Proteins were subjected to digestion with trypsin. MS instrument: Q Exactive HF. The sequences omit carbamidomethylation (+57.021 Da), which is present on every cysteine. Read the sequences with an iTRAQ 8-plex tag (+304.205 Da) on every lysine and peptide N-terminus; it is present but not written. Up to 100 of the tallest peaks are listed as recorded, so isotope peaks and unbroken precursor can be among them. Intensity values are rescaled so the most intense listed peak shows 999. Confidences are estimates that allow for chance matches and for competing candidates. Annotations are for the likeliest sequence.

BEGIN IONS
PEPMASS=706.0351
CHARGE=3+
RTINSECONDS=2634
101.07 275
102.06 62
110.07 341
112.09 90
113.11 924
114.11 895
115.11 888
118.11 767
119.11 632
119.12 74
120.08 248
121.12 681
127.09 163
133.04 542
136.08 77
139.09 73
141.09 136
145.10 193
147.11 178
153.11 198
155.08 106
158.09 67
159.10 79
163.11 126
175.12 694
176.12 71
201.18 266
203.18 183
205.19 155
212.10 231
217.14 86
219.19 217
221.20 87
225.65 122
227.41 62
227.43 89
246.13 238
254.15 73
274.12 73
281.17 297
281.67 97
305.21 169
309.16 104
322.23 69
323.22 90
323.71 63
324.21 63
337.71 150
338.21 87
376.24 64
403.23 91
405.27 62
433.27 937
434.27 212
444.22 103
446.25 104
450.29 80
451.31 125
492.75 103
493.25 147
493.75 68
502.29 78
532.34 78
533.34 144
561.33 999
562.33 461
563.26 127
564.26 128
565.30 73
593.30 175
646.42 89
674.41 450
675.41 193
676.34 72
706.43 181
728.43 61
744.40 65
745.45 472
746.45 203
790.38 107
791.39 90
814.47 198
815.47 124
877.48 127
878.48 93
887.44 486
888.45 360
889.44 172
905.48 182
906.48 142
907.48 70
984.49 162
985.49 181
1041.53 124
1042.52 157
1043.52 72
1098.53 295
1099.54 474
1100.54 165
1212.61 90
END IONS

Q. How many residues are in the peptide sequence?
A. Its length is 16 residues.

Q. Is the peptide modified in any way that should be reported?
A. No modifications to list.

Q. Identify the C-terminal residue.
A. Arginine, written R.

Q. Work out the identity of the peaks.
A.
* 101.07 = Imm-Q
* 112.09 = Imm-R-NH3
* 113.11 = tag reporter
* 114.11 = tag reporter
* 115.11 = tag reporter
* 118.11 = tag reporter
* 119.11 = tag reporter
* 121.12 = tag reporter
* 127.09 = int(GP-CO)
* 133.04 = Imm-C(cam)
* 155.08 = int(GP)
* 158.09 = y1-NH3
* 175.12 = y1
* 176.12 = y1 isotope
* 212.10 = int(PN)
* 246.13 = int(CI-CO)
* 274.12 = int(CI)
* 305.21 = whole tag
* 309.16 = int(PPN)
* 403.23 = y3
* 405.27 = a1
* 433.27 = b1
* 434.27 = b1 isotope
* 444.22 = y7^2+
* 492.75 = y8^2+
* 533.34 = a2
* 561.33 = b2
* 562.33 = b2 isotope
* 563.26 = y4
* 646.42 = a3
* 674.41 = b3
* 675.41 = b3 isotope
* 676.34 = y5
* 728.43 = b4-NH3
* 745.45 = b4
* 746.45 = b4 isotope
* 790.38 = y6
* 791.39 = y6 isotope
* 887.44 = y7
* 888.45 = y7 isotope
* 889.44 = y7 2nd isotope
* 905.48 = b5
* 906.48 = b5 isotope
* 984.49 = y8
* 985.49 = y8 isotope
* 1041.53 = y9
* 1042.52 = y9 isotope
* 1098.53 = y10
* 1212.61 = b9-NH3

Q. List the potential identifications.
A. QQIACIGGPPNICLDR
How sure: 0.99

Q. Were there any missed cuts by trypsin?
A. The peptide contains none.

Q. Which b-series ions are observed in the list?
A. b1, b2, b3, b4 and b5.

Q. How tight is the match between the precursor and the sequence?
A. The error is -1.8 ppm, given a calculated m/z of 706.0363.